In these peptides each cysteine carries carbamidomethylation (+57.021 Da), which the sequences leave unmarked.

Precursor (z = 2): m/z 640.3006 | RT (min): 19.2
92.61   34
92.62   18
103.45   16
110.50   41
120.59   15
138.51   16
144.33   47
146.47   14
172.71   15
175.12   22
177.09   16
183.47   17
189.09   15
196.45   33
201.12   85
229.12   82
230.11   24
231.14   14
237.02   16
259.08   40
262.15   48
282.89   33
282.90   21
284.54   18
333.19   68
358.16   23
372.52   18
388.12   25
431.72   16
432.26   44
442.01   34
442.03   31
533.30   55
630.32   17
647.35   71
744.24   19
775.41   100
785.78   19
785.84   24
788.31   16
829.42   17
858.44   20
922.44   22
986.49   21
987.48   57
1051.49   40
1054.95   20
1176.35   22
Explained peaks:
175.12: y1
262.15: y2
333.19: y3
432.26: y4
533.30: y5
647.35: y6
775.41: y7
922.44: y8
1051.49: y9
229.12: b2
358.16: b3
630.32: y6-NH3
858.44: y8-CH4SO
987.48: y9-CH4SO
201.12: a2
Hits: {"VEEM[Oxidation]QNTVASR": 0.99}
Formula: C50H86N16O21S
Theoretical neutral mass: 1278.5874 Da
Mass error: -0.6 ppm
Explained intensity: 50%
Bonds covered: 9 of 10
Precursor neutral mass: 1278.587 Da
Residues whose order the peaks leave open: V1-E2

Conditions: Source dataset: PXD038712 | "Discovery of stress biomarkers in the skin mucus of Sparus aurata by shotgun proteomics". Source species: Sparus aurata. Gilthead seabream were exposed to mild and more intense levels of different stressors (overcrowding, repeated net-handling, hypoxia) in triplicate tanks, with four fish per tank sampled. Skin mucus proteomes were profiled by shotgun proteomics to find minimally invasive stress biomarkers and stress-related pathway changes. Experimental condition: material: skin mucus; treatment: hypoxia. The protease used was trypsin. Instrument used: Q Exactive.